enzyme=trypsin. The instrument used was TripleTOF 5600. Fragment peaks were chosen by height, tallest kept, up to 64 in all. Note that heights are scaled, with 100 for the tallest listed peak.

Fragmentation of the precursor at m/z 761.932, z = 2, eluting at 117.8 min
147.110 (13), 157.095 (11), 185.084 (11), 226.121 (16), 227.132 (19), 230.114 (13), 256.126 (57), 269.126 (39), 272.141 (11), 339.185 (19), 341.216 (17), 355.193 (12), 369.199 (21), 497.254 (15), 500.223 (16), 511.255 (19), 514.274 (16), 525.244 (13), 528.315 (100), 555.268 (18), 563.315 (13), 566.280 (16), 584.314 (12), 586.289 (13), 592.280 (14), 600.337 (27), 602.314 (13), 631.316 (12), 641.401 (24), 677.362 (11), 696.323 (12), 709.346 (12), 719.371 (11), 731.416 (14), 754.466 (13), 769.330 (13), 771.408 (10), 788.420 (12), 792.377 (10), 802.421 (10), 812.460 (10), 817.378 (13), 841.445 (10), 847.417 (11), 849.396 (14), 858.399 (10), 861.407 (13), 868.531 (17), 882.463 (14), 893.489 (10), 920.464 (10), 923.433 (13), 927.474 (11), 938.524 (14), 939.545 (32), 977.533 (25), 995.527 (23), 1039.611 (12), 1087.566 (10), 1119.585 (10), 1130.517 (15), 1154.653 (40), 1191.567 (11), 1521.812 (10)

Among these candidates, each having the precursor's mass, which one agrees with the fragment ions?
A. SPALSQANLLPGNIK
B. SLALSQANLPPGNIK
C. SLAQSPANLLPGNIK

A
b and y ions matched in the spectrum: 9 for A, 3 for B and 7 for C.

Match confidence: 99%
Ions assigned:
- 147.110: y1
- 528.315: y5
- 641.401: y6
- 868.531: y8
- 939.545: y9
- 1154.653: y11
- 256.126: b3
- 584.314: b6
- 882.463: b9
- 977.533: b10-H2O
- 157.095: a2
- 269.126: PGN internal
- 341.216: NLL internal